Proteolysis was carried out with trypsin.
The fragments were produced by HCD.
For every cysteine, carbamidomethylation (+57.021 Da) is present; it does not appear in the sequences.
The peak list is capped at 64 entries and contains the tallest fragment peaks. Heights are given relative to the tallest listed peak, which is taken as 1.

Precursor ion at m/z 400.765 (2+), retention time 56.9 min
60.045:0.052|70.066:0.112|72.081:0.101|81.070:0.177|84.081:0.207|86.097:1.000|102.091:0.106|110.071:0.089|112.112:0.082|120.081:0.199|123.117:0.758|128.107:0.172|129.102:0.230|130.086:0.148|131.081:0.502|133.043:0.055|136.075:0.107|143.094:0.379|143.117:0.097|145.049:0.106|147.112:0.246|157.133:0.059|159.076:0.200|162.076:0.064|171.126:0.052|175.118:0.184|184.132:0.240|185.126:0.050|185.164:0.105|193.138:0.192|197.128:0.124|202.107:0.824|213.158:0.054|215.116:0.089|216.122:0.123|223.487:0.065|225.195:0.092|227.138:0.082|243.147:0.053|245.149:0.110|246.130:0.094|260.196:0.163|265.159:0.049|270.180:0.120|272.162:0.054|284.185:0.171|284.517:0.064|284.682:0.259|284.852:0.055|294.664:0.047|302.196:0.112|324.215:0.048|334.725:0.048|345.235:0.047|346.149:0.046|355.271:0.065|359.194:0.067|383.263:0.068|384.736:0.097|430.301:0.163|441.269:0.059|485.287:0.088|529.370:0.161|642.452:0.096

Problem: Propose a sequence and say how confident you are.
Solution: SAIVGLIK
Match confidence: 99%

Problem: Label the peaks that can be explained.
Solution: 60.045 -> a1+, 72.081 -> V immonium, 84.081 -> K-NH3 immonium, 86.097 -> L/I immonium, 129.102 -> y1-H2O+, 130.086 -> y1-NH3+, 131.081 -> a2+, 147.112 -> y1+, 159.076 -> b2+, 260.196 -> y2+, 270.180 -> int. IVG, 272.162 -> b3+, 355.271 -> y3-H2O+, 383.263 -> int. IVGL, 430.301 -> y4+, 529.370 -> y5+, 642.452 -> y6+

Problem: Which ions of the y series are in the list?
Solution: y1, y2, y4, y5 and y6.

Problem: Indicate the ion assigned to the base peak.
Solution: mz=86.097; ion=L/I immonium; description=the immonium ion of leucine or isoleucine

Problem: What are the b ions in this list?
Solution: b2 and b3.

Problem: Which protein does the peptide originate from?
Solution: Ubiquitin-conjugating enzyme E2 variant 3 (Uevld, Q3U1V6), residues 122 to 129.